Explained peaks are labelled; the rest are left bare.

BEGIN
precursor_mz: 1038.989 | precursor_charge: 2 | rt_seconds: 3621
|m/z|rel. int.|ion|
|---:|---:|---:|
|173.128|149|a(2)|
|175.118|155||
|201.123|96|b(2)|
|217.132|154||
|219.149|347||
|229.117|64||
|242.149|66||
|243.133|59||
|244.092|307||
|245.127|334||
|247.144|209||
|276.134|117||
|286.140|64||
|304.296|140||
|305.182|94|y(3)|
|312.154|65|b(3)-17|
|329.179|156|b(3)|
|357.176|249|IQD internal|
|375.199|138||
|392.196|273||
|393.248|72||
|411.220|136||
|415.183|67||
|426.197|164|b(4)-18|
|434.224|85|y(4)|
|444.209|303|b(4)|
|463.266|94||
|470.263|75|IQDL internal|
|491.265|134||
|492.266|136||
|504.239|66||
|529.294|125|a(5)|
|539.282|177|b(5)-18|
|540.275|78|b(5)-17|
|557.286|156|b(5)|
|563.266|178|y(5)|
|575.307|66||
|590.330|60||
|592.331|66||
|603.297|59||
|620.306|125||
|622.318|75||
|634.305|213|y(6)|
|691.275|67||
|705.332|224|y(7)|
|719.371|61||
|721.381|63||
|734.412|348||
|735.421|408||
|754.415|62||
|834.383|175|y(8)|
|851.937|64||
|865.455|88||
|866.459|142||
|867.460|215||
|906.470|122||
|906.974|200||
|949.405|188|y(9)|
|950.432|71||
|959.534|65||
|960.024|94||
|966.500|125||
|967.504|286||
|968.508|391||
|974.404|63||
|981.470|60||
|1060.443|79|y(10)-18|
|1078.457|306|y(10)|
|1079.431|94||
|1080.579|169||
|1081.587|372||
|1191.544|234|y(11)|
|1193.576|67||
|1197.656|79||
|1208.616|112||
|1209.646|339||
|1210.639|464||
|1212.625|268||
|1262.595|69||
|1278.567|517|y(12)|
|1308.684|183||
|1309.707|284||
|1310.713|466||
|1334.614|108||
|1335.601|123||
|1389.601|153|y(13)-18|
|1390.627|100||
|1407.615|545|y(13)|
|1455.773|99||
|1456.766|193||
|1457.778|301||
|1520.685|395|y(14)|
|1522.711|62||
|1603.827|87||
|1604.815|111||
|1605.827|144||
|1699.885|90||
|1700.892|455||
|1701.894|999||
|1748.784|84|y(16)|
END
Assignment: SIQDLLESLEDEAAEESAK, 99%
Modifications: none | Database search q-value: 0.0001 | Species: Toxoplasma gondii | Measured neutral mass: 2075.963 Da

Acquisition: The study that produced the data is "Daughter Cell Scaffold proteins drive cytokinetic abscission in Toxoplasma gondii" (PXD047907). The sample was obtained from Toxoplasma gondii GT1. Sample details: material: tachyzoites. The digestion used trypsin. Instrument used: Q Exactive.